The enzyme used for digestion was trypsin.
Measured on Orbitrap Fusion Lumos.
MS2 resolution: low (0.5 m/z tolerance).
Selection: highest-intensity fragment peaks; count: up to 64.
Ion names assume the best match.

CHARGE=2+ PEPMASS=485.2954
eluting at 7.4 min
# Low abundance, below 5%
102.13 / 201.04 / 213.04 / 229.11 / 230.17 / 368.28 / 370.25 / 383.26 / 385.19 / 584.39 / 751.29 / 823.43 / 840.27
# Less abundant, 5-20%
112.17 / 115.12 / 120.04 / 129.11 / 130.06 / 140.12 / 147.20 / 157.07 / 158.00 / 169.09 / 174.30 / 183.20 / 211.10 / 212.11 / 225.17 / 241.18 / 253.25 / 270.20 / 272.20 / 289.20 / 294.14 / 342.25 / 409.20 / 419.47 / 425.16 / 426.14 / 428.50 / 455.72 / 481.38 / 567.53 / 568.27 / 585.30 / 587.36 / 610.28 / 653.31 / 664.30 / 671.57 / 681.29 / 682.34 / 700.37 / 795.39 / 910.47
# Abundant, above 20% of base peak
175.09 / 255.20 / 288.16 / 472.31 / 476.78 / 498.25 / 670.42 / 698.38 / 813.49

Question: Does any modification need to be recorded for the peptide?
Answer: The answer is no.

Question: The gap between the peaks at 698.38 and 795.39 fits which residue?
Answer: The gap equals 97.01 and corresponds to proline (P), which has a residue mass of 97.05.

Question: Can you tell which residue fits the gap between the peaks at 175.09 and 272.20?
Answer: A residue mass of 97.05, that of proline (P), matches the observed gap of 97.11.

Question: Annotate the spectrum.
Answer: 175.09: y1 +R, 272.20: y2 +P, 385.19: y3 +L, 472.31: y4 +S, 587.36: y5 +D, 294.14: y5^2+, 700.37: y6 +L, 813.49: y7 +L, 270.20: b2 +RL, 383.26: b3 +L, 498.25: b4 +D, 585.30: b5 +S, 698.38: b6 +L, 795.39: b7 +P, 157.07: y1-H2O, 368.28: y3-NH3, 253.25: b2-NH3, 568.27: b5-NH3, 681.29: b6-NH3, 129.11: a1, 670.42: a6

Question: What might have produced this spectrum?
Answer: RLLDSLPR
ID confidence: very high, 99%
Also possible: none in contention